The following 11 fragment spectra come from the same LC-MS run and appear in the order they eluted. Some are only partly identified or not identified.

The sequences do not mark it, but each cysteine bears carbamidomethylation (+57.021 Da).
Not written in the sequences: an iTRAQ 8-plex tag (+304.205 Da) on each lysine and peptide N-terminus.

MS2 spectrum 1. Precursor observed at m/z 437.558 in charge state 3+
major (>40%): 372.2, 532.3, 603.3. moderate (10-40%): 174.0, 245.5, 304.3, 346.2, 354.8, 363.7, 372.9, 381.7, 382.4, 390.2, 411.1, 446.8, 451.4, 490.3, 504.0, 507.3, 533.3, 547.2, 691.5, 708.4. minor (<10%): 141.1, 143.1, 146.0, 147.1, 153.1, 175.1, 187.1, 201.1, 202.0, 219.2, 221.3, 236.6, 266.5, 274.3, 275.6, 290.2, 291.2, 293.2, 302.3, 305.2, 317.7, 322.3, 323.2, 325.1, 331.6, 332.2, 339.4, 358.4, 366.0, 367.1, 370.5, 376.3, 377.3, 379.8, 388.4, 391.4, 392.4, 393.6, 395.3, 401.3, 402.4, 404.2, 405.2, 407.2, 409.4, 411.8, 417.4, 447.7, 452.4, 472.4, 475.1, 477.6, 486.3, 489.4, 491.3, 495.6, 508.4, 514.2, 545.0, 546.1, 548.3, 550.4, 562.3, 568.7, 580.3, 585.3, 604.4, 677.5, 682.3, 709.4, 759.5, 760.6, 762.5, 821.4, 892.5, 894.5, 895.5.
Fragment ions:
y1 175.1
y2 304.3
y4 532.3
y5 603.3
y6 821.4
y6 2+ 411.1
y7 892.5
y7 2+ 446.8
b2 490.3
b3 708.4
b3 2+ 354.8
b4 2+ 390.2
b5 894.5
b3-NH3 691.5
b2 13C 491.3
y4 13C 533.3
y5 13C 604.4
b3 13C 709.4
b5 13C 895.5
Proposed peptide: NAW[Dioxidation]ADIER (90%)
PTMs: dioxidation on W3

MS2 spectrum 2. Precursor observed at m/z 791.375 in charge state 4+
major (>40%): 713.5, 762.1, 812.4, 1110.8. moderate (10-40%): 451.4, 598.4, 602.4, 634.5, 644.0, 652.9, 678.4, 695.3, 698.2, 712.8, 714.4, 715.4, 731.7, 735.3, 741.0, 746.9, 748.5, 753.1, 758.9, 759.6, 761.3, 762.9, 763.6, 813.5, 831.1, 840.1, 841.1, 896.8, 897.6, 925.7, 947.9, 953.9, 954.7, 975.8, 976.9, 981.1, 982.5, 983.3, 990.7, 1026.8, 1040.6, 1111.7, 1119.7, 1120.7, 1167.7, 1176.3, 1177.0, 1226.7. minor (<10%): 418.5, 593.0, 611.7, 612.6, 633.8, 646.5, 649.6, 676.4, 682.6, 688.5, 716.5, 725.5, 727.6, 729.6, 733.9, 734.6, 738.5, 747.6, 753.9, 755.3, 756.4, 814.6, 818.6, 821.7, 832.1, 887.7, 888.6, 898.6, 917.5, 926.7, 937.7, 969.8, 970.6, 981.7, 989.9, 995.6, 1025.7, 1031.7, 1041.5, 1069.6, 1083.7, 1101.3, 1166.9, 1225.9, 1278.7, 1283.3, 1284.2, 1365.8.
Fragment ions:
y1 451.4
y2 598.4
y3 713.5
y4 812.4
y6 1026.8
y7 1083.7
y8 2+ 593.0
b7 2+ 602.4
b8 2+ 652.9
b9 2+ 762.1
b11 2+ 840.1
b14 2+ 989.9
b15 2+ 1040.6
b17 2+ 1119.7
b18 2+ 1176.3
b19 2+ 1225.9
b20 2+ 1283.3
b11-H2O 2+ 831.1
b17-H2O 2+ 1110.8
y5 or b13 2+ 925.7
y3 13C 714.4
y4 13C 813.5
Proposed peptide: HTQENCETW[Dioxidation]GVNGETGTLVDM[Oxidation]K (85%)
PTMs: dioxidation on W9 and oxidation on M21

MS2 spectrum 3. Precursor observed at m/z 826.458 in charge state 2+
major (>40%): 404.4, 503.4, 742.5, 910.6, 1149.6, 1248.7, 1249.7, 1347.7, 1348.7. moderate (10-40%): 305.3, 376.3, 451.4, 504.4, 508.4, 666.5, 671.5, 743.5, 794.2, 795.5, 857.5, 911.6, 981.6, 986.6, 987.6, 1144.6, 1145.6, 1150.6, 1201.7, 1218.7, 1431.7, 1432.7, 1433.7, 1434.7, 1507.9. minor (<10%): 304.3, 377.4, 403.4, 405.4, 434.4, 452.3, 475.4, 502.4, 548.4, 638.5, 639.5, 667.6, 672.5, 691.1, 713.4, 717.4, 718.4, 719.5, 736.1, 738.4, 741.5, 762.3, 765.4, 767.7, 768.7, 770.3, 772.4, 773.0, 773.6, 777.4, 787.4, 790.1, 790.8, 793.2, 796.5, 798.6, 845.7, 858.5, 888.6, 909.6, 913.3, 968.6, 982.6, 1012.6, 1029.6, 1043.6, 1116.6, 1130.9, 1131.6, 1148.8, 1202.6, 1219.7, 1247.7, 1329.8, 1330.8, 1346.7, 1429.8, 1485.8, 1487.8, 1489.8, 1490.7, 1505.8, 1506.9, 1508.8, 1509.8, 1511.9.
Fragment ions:
y1 451.4
y2 508.4
y3 671.5
y4 742.5
y5 857.5
y6 986.6
y7 1149.6
y8 1248.7
b1 404.4
b2 503.4
b3 666.5
b4 795.5
b5 910.6
b6 981.6
b7 1144.6
b8 1201.7
y1-NH3 434.4
y6-H2O 968.6
b4-H2O 777.4
a1 376.3
a2 475.4
a3 638.5
a7 1116.6
b1 13C 405.4
y1 13C 452.3
b2 13C 504.4
b3 13C 667.6
y3 13C 672.5
y4 13C 743.5
b4 13C 796.5
y5 13C 858.5
b5 13C 911.6
b6 13C 982.6
y6 13C 987.6
b7 13C 1145.6
y7 13C 1150.6
b8 13C 1202.6
y8 13C 1249.7
Proposed peptide: VVYEN[Deamidated]AYGK (99%)
PTMs: deamidation on N5

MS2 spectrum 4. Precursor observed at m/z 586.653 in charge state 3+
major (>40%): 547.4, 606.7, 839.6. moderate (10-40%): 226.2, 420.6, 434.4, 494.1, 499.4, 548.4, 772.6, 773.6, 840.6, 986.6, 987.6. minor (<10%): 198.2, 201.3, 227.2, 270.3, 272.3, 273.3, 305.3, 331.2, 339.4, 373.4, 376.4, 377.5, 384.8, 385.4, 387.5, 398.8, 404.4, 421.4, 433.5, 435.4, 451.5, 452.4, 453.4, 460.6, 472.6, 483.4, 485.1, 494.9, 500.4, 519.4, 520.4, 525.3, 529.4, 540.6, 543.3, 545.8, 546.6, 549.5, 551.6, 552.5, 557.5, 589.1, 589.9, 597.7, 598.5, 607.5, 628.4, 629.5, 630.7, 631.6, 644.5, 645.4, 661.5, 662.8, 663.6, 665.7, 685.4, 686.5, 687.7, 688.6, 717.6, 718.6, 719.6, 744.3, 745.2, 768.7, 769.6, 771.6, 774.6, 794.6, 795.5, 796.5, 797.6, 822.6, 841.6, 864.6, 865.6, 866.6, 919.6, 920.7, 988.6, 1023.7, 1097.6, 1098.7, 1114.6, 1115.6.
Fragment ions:
y2 272.3
y3 385.4
y4 499.4
y5 628.4
y6 685.4
y7 2+ 384.8
y8 839.6
y8 2+ 420.6
y9 986.6
y9 2+ 494.1
y10 1114.6
y11 2+ 606.7
b1 434.4
b2 547.4
b3 644.5
b4 772.6
b5 919.6
b11 2+ 744.3
y10-NH3 1097.6
b2-H2O 529.4
a2 519.4
b1 13C 435.4
y4 13C 500.4
b2 13C 548.4
y5 13C 629.5
b3 13C 645.4
b4 13C 773.6
y8 13C 840.6
b5 13C 920.7
y9 13C 987.6
y10-NH3 13C 1098.7
y10 13C 1115.6
Proposed peptide: ELPQFAT[Dehydrated]GENLPR (85%)
PTMs: dehydration on T7

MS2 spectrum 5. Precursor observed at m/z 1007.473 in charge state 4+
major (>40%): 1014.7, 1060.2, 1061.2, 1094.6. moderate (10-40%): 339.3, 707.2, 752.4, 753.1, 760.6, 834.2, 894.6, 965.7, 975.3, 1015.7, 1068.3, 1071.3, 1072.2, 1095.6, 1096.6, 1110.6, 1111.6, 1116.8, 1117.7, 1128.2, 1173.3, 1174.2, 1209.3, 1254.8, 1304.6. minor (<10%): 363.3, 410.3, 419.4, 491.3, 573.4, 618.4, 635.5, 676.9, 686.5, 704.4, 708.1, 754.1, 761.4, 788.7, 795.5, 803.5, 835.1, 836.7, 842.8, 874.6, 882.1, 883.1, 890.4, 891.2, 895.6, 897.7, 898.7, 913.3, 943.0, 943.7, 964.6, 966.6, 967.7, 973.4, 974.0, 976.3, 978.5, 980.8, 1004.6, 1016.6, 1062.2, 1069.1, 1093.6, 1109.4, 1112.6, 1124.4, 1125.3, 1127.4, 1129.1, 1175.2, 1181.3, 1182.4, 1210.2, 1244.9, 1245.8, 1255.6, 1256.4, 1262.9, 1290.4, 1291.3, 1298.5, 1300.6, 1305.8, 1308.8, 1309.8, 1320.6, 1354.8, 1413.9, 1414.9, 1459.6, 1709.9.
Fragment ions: nothing assigned
Proposed peptide: none found

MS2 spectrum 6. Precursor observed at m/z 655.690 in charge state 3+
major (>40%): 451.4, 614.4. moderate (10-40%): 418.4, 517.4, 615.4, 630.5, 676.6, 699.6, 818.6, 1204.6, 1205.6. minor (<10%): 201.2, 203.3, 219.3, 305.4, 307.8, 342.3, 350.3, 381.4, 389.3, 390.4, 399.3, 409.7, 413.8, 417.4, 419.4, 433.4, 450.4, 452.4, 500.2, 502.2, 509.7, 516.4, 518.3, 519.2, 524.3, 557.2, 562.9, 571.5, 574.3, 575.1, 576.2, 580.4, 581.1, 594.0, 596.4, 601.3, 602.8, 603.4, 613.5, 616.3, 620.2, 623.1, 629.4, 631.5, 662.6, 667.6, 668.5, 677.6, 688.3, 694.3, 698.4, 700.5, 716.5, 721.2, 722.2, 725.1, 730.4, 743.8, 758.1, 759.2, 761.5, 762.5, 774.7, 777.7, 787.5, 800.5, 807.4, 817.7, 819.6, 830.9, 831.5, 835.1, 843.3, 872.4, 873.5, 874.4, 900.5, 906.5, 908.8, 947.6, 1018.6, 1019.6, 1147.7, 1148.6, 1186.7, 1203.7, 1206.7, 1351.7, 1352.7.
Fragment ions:
y1 451.4
y2 614.4
y2 2+ 307.8
y3 761.5
y3 2+ 381.4
y4 818.6
y5 947.6
y9 2+ 725.1
b1 418.4
b2 517.4
b3 630.5
b6 1018.6
b7 1147.7
b8 1204.6
b8 2+ 602.8
b9 1351.7
b9 2+ 676.6
b10 2+ 758.1
y4-H2O 800.5
b1 13C 419.4
b2 13C 518.3
y2 13C 615.4
b3 13C 631.5
y4 13C 819.6
b6 13C 1019.6
b7 13C 1148.6
b8 13C 1205.6
b9 13C 1352.7
Proposed peptide: LVICP[Oxidation]DEGFYK (75%)

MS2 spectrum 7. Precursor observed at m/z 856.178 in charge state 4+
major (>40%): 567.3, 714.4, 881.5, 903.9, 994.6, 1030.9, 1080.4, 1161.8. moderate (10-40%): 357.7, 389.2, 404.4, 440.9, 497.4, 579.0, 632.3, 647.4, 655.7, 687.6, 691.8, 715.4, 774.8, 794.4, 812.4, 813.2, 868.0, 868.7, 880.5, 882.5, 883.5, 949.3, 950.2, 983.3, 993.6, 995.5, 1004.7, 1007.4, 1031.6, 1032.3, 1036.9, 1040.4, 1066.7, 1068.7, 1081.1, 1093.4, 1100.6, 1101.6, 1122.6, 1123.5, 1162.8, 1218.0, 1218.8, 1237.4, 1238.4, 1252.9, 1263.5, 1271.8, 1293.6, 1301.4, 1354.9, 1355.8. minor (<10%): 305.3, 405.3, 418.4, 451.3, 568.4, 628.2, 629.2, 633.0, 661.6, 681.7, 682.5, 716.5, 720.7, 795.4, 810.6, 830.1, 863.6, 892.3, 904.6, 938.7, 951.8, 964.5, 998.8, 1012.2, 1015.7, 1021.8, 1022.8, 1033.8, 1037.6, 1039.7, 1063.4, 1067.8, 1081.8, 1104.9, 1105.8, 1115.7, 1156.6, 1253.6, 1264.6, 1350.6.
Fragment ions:
y3 389.2
y5 647.4
y6 794.4
y7 881.5
y8 994.6
y9 1122.6
y11 1350.6
y13 2+ 949.3
y14 2+ 1030.9
y15 2+ 1080.4
y16 2+ 1161.8
b1 404.4
b2 567.3
b6 1100.6
b11 2+ 1036.9
b12 2+ 1093.4
b1 13C 405.3
b2 13C 568.4
y6 13C 795.4
y7 13C 882.5
y8 13C 995.5
b6 13C 1101.6
y9 13C 1123.5
Proposed peptide: VYM[Dioxidation]PCLYVYNKIDQISM[Oxidation]EEVDR (85%)
PTMs: dioxidation on M3 and oxidation on M17

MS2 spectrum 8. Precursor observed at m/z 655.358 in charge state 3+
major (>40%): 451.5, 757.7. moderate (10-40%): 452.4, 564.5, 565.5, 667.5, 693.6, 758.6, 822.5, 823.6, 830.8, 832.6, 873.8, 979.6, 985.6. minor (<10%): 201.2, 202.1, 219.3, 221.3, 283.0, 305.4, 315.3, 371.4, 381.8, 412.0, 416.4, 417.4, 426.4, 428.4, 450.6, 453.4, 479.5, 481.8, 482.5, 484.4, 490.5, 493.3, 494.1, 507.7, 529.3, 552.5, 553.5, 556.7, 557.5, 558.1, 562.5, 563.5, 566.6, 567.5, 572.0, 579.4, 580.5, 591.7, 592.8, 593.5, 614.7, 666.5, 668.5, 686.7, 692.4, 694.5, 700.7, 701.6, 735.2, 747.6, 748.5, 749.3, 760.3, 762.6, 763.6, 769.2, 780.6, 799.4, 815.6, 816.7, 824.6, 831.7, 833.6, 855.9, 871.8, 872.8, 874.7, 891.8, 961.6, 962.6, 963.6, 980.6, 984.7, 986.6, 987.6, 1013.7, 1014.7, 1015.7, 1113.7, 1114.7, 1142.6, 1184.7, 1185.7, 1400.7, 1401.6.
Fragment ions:
y1 451.5
y2 564.5
y5 832.6
y6 979.6
y6 2+ 490.5
y7 2+ 572.0
b2 565.5
b3 693.6
b4 822.5
b5 985.6
b9 1400.7
b10 2+ 757.7
y5-NH3 815.6
y6-NH3 962.6
b2 13C 566.6
b3 13C 694.5
y5-NH3 13C 816.7
b4 13C 823.6
y5 13C 833.6
y6-NH3 13C 963.6
y6 13C 980.6
b5 13C 986.6
b9 13C 1401.6
Proposed peptide: FLQEYFD[Dehydrated]GNLK (90%)
PTMs: dehydration on D7

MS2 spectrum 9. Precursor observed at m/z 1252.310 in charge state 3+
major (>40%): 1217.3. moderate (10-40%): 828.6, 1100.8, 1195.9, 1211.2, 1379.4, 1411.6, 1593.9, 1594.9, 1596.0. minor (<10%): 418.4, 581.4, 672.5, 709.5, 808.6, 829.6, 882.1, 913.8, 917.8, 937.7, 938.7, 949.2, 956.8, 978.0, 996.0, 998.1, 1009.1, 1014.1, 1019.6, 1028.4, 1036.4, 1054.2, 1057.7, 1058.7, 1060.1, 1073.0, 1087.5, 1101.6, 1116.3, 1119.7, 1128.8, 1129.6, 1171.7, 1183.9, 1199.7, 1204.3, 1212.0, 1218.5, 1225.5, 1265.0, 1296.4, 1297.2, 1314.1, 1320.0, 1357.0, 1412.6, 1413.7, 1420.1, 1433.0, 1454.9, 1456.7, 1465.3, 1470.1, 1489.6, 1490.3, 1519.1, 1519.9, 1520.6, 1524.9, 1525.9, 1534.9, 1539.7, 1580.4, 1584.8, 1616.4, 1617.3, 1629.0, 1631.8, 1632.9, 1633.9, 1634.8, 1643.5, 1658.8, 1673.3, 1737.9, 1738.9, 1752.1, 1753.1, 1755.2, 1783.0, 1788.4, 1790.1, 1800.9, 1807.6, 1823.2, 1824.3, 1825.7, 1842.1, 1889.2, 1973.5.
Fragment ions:
y6 672.5
y8 828.6
y10 1057.7
y11 1128.8
y14 1411.6
y15 1524.9
y24 2+ 1211.2
b1 418.4
b2 581.4
b3 709.5
b4 808.6
b5 937.7
b6 1100.8
b7 1171.7
b10 1534.9
b13 1842.1
b17 2+ 1116.3
y8 13C 829.6
y10 13C 1058.7
y11 13C 1129.6
y14 13C 1412.6
y15 13C 1525.9
Proposed peptide: LYQVEYAM[Dioxidation]EAIGHAGTCLGILANDGVLLAAER (85%)
PTMs: dioxidation on M8

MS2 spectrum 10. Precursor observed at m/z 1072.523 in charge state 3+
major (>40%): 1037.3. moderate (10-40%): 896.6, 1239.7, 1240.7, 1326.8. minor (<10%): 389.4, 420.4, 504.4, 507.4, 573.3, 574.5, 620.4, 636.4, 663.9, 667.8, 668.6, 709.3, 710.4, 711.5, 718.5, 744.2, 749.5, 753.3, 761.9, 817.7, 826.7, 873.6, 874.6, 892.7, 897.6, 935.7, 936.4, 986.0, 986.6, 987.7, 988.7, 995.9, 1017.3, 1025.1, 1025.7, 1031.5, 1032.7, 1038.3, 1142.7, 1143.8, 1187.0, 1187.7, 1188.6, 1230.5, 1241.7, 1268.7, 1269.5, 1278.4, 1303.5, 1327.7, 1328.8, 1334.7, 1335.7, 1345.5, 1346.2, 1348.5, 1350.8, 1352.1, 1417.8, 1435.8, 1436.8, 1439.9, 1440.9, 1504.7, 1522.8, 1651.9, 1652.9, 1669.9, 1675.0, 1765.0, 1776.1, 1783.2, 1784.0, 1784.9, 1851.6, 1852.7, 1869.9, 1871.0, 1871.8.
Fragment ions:
b1 420.4
b2 507.4
b3 636.4
b4 749.5
b5 896.6
b7 1187.7
b8 1334.7
b9 1435.8
b10 1522.8
b11 1669.9
b13 1869.9
b13 2+ 935.7
y22-H2O 2+ 1346.2
b10-H2O 1504.7
b11-H2O 1651.9
b5 13C 897.6
b7 13C 1188.6
b8 13C 1335.7
b9 13C 1436.8
b11-H2O 13C 1652.9
b13 13C 1871.0
Proposed peptide: DSEIFYQFTSFLSP[Oxidation]GVIYHCDLTR (80%); DSEIFYQFTSFLSPGVIYH[Oxidation]CDLTR (5%)
Localization is not certain.

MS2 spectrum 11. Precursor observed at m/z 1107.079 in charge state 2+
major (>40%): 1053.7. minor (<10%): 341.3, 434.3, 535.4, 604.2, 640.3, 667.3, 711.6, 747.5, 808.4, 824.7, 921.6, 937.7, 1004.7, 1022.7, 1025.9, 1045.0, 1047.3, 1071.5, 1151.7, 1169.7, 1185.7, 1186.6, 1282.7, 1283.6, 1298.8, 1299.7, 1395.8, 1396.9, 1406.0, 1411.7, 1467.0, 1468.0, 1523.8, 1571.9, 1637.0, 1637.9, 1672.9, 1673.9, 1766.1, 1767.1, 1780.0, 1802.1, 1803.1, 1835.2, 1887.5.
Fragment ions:
b1 434.3
b4 808.4
b5 921.6
b7 1169.7
b8 1282.7
b9 1395.8
b10 1467.0
b12 1637.0
b13 1766.1
b6-H2O 1004.7
b8 13C 1283.6
b9 13C 1396.9
b10 13C 1468.0
b12 13C 1637.9
b13 13C 1767.1
Proposed peptide: ETCLITFLLAGIECP[Oxidation]R (75%)

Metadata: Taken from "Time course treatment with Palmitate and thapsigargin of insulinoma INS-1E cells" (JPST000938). The sample is from Rattus rattus. The sample: material: INS-1E insulinoma cells; strain: INS-1E. The peptides come from proteins digested with trypsin. Fragmentation was carried out by CID, with LTQ Orbitrap Velos as the instrument. Fragments were measured at unit resolution, so match them within 0.5 m/z.